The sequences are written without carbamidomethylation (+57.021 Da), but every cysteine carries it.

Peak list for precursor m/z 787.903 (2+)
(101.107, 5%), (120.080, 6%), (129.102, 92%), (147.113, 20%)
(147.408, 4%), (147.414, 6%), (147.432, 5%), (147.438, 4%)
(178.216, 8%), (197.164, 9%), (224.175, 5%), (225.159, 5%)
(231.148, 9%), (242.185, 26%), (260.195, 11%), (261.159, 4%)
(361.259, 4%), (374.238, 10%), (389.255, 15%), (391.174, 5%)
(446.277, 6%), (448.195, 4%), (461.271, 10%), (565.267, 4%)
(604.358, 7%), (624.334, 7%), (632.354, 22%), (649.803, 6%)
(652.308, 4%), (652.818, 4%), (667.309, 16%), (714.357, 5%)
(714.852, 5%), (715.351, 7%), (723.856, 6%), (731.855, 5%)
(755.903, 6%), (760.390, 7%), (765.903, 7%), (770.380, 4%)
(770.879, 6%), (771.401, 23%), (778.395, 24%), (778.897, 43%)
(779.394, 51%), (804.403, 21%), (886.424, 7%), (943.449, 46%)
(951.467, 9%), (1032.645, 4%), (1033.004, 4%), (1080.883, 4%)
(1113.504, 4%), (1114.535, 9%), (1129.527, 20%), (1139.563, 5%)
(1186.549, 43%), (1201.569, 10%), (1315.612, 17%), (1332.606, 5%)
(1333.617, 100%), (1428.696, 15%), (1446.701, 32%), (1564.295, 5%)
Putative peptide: KIFGWGDFYSNIK
Reliability: 99%
Modifications: none
Monoisotopic mass: 1573.7929 Da
Matched intensity: 83%
Precursor neutral mass: 1573.791 Da
Peaks accounted for: 147.113 y1, 260.195 y2, 374.238 y3, 461.271 y4, 624.334 y5, 771.401 y6, 886.424 y7, 943.449 y8, 1129.527 y9, 565.267 y9^2, 1186.549 y10, 1333.617 y11, 667.309 y11^2, 1446.701 y12, 723.856 y12^2, 242.185 b2, 389.255 b3, 446.277 b4, 632.354 b5, 804.403 b7, 951.467 b8, 1114.535 b9, 1201.569 b10, 1315.612 b11, 1428.696 b12, 714.852 b12^2, 129.102 y1-H2O, 224.175 b2-H2O, 225.159 b2-NH3, 101.107 a1, 361.259 a3, 604.358 a5, 778.897 precursor-H2O^2, 779.394 precursor-NH3^2, 261.159 int(IF), 391.174 int(FGW), 448.195 int(FGWG), 120.080 imm(F), 715.351 b12^2 isotope

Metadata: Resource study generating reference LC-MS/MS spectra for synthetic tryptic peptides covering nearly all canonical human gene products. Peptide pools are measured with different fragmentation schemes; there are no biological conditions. The sample: run type: standard. Fragmentation was done with HCD. Origin: chemical peptide synthesis.